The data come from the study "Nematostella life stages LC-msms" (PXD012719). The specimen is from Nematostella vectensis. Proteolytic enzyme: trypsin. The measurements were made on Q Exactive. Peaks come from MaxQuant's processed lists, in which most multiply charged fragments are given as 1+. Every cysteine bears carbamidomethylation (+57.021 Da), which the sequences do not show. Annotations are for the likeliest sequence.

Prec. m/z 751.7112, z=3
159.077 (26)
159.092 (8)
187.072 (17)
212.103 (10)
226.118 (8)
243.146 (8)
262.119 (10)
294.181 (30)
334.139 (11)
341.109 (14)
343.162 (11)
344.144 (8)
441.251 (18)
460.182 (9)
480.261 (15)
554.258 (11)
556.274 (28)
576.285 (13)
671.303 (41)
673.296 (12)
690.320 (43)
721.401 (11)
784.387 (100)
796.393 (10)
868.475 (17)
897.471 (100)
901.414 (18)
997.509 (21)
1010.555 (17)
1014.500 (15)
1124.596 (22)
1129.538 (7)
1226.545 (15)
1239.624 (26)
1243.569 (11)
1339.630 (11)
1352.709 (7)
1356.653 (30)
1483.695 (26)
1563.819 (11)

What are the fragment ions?
294.181 is y2, 441.251 is y3, 556.274 is y4, 671.303 is y5, 784.387 is y6, 897.471 is y7, 1010.555 is y8, 1124.596 is y9, 1239.624 is y10, 1352.709 is y11, 187.072 is b2, 334.139 is b3, 690.320 is b6, 901.414 is b8, 1014.500 is b9, 1243.569 is b11, 1356.653 is b12, 673.296 is b6-NH3, 1226.545 is b11-NH3, 1339.630 is b12-NH3, 159.077 is a2, 212.103 is internal-NP, 243.146 is internal-NK, 262.119 is internal-FN, 343.162 is internal-NLD, 344.144 is internal-LDD, 554.258 is internal-PNLDN

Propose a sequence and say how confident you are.
1. DAFNKNPNLDNLLLDDFFK	0.99

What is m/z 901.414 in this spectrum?
It is b8 at m/z 901.414: the first 8 residues (DAFNKNPN), charge 1+.

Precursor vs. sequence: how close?
+0.2 ppm, based on a calculated m/z of 751.7111.

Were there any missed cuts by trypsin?
Total missed: 1 (after K5).

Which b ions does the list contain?
b2, b3, b6, b8, b9, b11 and b12.